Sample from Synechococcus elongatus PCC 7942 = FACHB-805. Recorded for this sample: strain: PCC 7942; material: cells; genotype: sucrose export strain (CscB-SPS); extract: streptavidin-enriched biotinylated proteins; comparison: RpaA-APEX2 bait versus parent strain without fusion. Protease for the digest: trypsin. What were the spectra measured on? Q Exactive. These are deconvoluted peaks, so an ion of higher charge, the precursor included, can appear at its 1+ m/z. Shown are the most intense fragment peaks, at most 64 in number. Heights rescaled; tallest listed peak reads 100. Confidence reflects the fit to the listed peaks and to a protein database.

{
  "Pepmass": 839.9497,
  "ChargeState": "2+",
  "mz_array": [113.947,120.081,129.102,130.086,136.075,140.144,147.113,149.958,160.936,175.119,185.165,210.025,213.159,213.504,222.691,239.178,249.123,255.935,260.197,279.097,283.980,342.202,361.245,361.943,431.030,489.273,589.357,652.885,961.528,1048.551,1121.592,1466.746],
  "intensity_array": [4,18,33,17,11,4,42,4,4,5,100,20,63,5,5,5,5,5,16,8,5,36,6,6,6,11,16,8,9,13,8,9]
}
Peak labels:
147.113  y1 +K
260.197  y2 +L
361.245  y3 +T
589.357  y5 +LD
961.528  y8 +KED
1048.551  y9 +S
1466.746  y13
213.159  b2 +VI
342.202  b3 +E
489.273  b4 +F
129.102  y1-H2O
130.086  y1-NH3
185.165  a2
120.081  immonium F
Putative peptide: VIEFAASKEDLDTLK, 99%
Error: +1.4 ppm; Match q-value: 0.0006; Stretches of unproven order: V1-I2, K8-D10, L11-D12